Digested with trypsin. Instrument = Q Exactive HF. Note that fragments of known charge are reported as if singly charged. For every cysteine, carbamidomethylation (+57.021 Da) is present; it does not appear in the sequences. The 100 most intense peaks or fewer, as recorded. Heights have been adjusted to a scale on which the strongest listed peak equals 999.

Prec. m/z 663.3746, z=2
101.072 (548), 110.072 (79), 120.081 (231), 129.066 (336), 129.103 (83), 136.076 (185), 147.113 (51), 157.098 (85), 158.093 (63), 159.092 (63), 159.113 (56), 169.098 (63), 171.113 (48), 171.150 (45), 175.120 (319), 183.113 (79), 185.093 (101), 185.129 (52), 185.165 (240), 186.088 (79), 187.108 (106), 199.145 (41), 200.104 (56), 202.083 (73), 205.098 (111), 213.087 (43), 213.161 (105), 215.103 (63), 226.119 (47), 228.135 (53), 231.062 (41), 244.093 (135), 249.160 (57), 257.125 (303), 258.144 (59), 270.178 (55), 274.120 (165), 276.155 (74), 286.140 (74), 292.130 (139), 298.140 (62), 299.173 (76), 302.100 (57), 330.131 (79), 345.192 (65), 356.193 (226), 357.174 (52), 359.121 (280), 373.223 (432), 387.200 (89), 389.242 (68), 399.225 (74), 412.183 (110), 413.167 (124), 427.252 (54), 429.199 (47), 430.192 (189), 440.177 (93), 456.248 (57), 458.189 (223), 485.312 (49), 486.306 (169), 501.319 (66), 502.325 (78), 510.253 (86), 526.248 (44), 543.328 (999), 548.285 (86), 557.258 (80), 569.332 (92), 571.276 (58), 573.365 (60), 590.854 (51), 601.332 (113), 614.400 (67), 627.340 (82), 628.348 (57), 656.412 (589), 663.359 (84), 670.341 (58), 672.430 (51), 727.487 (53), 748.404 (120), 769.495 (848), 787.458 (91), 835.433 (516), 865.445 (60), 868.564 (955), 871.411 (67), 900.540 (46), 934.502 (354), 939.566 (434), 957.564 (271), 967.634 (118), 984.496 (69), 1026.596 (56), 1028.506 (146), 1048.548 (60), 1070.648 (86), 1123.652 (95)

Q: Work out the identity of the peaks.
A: 543.328 is y5+ | 868.564 is y8+ | 769.495 is y7+ | 656.412 is y6+ | 101.072 is a2+ | 373.223 is y3+ | 129.066 is b2+ | 175.120 is y1+ | 359.121 is b4+ | 185.165 is internal VL-CO | 356.193 is y3-NH3+ | 458.189 is b5+ | 430.192 is a5+ | 486.306 is y4+ | 244.093 is b3+ | 967.634 is y9+ | 187.108 is internal DV-CO | 213.161 is internal VL | 440.177 is b5-H2O+ | 557.258 is b6+ | 330.131 is internal DDV | 158.093 is y1-NH3+ | 215.103 is internal DV | 670.341 is b7+ | 302.100 is internal ADD | 171.113 is internal LG | 429.199 is internal DDVV | 171.150 is internal VV-CO | 199.145 is internal VV | 231.062 is internal DD

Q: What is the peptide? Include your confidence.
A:
- GADDVVLLGIPTR | 99%

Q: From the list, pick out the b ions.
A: b2, b3, b4, b5, b6 and b7.